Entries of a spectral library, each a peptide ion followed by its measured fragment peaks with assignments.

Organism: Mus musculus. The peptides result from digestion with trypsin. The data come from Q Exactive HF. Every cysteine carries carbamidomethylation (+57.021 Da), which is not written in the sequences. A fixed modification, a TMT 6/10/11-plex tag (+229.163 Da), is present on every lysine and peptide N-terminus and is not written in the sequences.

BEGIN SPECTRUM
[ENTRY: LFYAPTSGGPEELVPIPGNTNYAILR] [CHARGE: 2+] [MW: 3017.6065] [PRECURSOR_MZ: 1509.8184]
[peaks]
[155.08:3] = GP internal
[173.15:3]
[175.12:17] = y1
[175.16:3]
[176.16:4]
[186.15:2]
[188.16:5]
[199.11:3] = PT internal
[227.10:7] = PE internal
[230.17:76] = cleaved tag
[269.12:5] = PGN internal
[271.18:3] = y2-NH3
[288.20:4] = y2
[315.26:36] = a1
[342.27:2]
[343.25:79] = b1
[349.15:3] = NYA internal
[352.16:3]
[356.15:7] = PEE internal
[370.17:4] = PGNT internal
[401.29:3] = y3
[446.33:2]
[462.33:20] = a2
[467.19:5]
[469.23:5] = PEEL internal
[472.32:5] = y4
[484.22:5] = PGNTN internal
[489.32:3]
[490.32:100] = b2
[619.28:3]
[625.39:37] = a3
[626.28:4]
[630.25:4]
[635.39:5] = y5
[647.28:5] = PGNTNY internal
[652.40:5]
[653.39:90] = b3
[684.26:3]
[696.43:15] = a4
[701.29:6]
[718.32:5]
[724.42:50] = b4
[732.41:4] = y6-NH3
[737.31:3]
[749.43:4] = y6
[755.32:7]
[814.38:3]
[831.40:5]
[840.41:3]
[850.48:3] = y7
[868.41:4]
[922.53:5] = b6
[947.50:3] = y8-NH3
[1009.56:3] = b7
[1021.54:3] = y9
[1066.58:3] = b8
[1101.57:5] = y10-NH3
[1118.60:32] = y10
[1123.60:5] = b9
[1311.71:3] = y12-NH3
[1328.73:34] = y12
[1427.80:5] = y13
[1478.74:4] = b12
[1540.89:4] = y14
END SPECTRUM
Est. probability: 99%

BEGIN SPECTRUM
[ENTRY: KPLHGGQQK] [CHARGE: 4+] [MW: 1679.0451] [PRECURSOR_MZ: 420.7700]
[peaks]
[100.09:4]
[101.07:11] = imm. Q
[110.07:99] = imm. H
[112.09:5]
[115.05:6] = GG internal
[116.07:4]
[158.09:4]
[173.15:4]
[175.12:13]
[186.15:3]
[188.16:4]
[195.09:5] = HG internal
[230.17:71] = cleaved tag
[247.20:6]
[248.18:5]
[273.21:11]
[280.22:20]
[283.19:5]
[292.21:3]
[294.22:28] = b1²⁺
[299.67:5]
[301.24:3]
[302.73:5]
[302.88:6]
[312.21:7] = b4³⁺
[315.19:7]
[319.67:3]
[320.75:3]
[330.74:4]
[331.22:5] = b5³⁺
[342.74:10] = b2²⁺
[345.73:8]
[350.23:4] = b6³⁺
[351.26:3]
[355.90:6]
[359.25:3] = y1-NH3
[366.26:7]
[376.28:59] = y1
[380.26:10]
[384.79:7]
[385.29:64]
[389.91:4]
[396.25:3]
[398.79:7]
[399.29:100] = b3²⁺
[415.29:4]
[429.30:5]
[430.30:6]
[432.31:4]
[433.31:4]
[453.82:21]
[467.82:11] = b4²⁺
[486.33:3] = y2-H2O
[487.31:21] = y2-NH3
[496.33:8] = b5²⁺
[504.33:17] = y2
[524.84:5] = b6²⁺
[559.43:3] = a1
[587.43:10] = b1
[615.37:8] = y3-NH3
[689.42:3] = y4
[729.41:4] = y5-NH3
[746.44:4] = y5
[769.57:4] = a3
END SPECTRUM
Est. probability: 99%

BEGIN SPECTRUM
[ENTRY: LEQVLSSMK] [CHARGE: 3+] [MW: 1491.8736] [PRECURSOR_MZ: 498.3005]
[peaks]
[101.07:7] = imm. Q
[102.06:7] = imm. E
[104.05:6] = imm. M
[110.07:3]
[120.08:8]
[132.10:1]
[136.08:10]
[143.08:5]
[147.08:4] = SS-CO internal
[173.15:3]
[175.07:1] = SS internal
[176.16:3]
[183.11:3] = LS-H2O internal
[188.16:1]
[191.09:3]
[193.10:3]
[200.14:2]
[201.12:4] = LS internal
[215.12:2]
[229.17:2]
[230.17:45] = cleaved tag
[248.18:1]
[300.68:2]
[301.21:3]
[315.26:8] = a1
[343.25:22] = b1
[343.28:1]
[372.24:9]
[375.27:2]
[376.28:61] = y1
[393.23:3]
[418.23:6]
[430.29:5]
[444.30:6] = a2
[463.31:1]
[471.29:1]
[472.30:51] = b2
[489.32:17]
[489.36:8]
[501.36:1]
[507.32:23] = y2
[517.30:4]
[529.36:9]
[535.31:13]
[540.30:4]
[572.36:20] = a3
[574.32:19]
[594.35:18] = y3
[599.35:5]
[600.36:100] = b3
[645.36:4]
[648.39:5]
[653.39:4]
[663.37:3] = y4-H2O
[671.43:15] = a4
[681.38:34] = y4
[692.42:5]
[699.42:35] = b4
[736.43:1]
[775.46:2]
[776.45:6] = y5-H2O
[794.47:5] = y5
[812.51:2] = b5
[890.49:2]
END SPECTRUM
Est. probability: 99%

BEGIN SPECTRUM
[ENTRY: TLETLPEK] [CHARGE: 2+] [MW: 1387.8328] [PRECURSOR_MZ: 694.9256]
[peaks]
[101.10:2]
[110.07:12]
[112.09:2]
[116.07:2]
[120.08:2]
[136.08:14]
[158.09:2]
[171.08:2]
[173.15:10]
[175.12:10]
[175.16:5]
[176.16:7]
[186.15:7]
[187.14:8] = TL-CO internal
[188.16:9]
[213.09:2]
[215.14:4] = TL internal
[227.10:2] = PE internal
[229.17:4]
[230.17:100] = cleaved tag
[243.13:5] = LE internal
[248.18:6]
[254.66:2]
[287.19:6]
[303.22:14] = a1
[313.21:3]
[326.17:2] = LET-H2O internal
[331.22:31] = b1
[343.25:2]
[344.18:2] = LET internal
[359.21:4]
[376.28:46] = y1
[416.31:5] = a2
[426.29:2] = b2-H2O
[433.30:3]
[444.30:16] = b2
[445.24:2]
[446.25:2]
[447.26:3]
[447.31:4]
[489.36:2]
[505.32:5] = y2
[515.31:2]
[545.35:9] = a3
[573.35:38] = b3
[584.36:2] = y3-H2O
[602.37:73] = y3
[630.36:10]
[646.40:10] = a4
[656.38:12] = b4-H2O
[674.40:37] = b4
[705.44:2]
[715.46:12] = y4
[741.47:2]
[743.45:4]
[759.48:10] = a5
[769.47:5] = b5-H2O
[786.40:7]
[787.48:15] = b5
[816.50:6] = y5
[945.54:5] = y6
[1230.63:2]
[1231.71:7]
[1232.74:2]
END SPECTRUM
Est. probability: 99%